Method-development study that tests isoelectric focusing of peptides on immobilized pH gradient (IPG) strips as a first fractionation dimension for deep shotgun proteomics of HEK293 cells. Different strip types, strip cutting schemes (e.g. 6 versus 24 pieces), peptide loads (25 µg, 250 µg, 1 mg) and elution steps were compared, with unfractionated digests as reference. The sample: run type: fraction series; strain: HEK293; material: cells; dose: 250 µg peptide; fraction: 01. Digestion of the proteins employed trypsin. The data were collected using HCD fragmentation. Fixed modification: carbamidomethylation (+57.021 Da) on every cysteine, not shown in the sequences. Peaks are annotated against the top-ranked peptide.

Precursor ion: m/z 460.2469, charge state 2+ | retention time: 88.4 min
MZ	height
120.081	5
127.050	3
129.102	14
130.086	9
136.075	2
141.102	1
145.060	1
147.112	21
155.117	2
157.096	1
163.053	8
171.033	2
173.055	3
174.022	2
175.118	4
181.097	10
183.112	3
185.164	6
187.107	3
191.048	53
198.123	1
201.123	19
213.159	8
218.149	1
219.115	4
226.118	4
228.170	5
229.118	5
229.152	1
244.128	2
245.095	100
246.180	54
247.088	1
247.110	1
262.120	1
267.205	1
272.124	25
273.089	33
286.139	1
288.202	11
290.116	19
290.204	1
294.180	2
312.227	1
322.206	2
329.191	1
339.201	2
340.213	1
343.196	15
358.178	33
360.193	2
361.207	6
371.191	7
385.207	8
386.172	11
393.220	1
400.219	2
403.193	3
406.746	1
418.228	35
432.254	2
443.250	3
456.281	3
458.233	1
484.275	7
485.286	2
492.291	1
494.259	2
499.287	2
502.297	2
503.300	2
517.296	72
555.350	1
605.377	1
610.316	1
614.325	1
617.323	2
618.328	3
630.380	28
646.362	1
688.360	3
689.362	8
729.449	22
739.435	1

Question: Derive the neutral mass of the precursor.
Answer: The m/z less the proton mass (1.00728), all multiplied by 2, is 918.479 Da.

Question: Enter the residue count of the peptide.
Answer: Length: 8 residues.

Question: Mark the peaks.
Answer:
- y1, 147.11
- y2, 246.18
- y3, 361.21
- y4, 418.23
- y5, 517.30
- y6, 630.38
- y7, 729.45
- b1, 191.05
- b2, 290.12
- y1-H2O, 129.10
- y1-NH3, 130.09
- y2-H2O, 228.17
- y2-NH3, 229.15
- y3-H2O, 343.20
- y4-H2O, 400.22
- y5-H2O, 499.29
- b2-CH4SO, 226.12
- b3-CH4SO, 339.20
- b6-CH4SO, 610.32
- a1, 163.05
- a2, 262.12
- GD-CO internal, 145.06
- VG internal, 157.10
- GD internal, 173.06
- VL-CO internal, 185.16
- VL internal, 213.16
- VGD internal, 272.12
- VLV internal, 312.23
- VGDV internal, 371.19
- LVGD internal, 385.21

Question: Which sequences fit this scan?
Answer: (+43.01)-M(+15.99)VLVGDVK (prob. 0.99)